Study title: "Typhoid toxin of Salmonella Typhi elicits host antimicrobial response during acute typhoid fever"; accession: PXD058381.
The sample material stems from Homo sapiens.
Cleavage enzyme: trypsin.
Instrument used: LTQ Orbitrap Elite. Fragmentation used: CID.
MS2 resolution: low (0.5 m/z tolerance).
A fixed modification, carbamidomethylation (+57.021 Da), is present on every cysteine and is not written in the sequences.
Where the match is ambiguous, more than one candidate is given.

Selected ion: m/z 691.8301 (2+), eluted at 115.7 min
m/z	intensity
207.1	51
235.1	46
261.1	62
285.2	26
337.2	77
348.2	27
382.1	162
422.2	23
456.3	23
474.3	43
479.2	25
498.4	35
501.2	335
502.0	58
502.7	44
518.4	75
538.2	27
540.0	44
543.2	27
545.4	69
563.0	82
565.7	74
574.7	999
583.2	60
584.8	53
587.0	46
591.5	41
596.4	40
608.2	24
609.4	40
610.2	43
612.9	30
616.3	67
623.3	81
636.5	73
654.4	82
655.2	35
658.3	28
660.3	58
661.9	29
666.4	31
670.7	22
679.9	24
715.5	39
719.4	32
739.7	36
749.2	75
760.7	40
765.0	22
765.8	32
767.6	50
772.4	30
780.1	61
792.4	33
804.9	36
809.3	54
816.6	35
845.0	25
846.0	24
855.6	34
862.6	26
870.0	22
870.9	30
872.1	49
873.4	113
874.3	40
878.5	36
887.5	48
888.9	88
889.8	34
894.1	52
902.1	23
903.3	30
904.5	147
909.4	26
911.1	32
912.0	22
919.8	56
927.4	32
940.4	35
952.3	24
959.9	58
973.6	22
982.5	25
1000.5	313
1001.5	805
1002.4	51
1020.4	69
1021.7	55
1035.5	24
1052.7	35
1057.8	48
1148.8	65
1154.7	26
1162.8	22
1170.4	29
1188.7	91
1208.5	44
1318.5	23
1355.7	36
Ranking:
* SFFPEN[Deamidated]WLWR, high, 95%
PTMs: deamidation on N6 | Elemental formula: C69H87N15O16 | Monoisotopic mass: 1381.6455 Da | Mass error: +0.1 ppm | Bonds covered: 7 of 9 | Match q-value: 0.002 | Measured neutral mass: 1381.646 Da
Assignments: 207.1 = a2 | 235.1 = b2 | 382.1 = b3 | 456.3 = y3-H2O | 474.3 = y3 | 479.2 = b4 | 501.2 = y7^2+ | 574.7 = y8^2+ | 608.2 = b5 | 660.3 = y4 | 887.5 = y6-NH3 | 904.5 = y6 | 909.4 = b7 | 1001.5 = y7 | 1002.4 = y7 isotope | 1208.5 = b9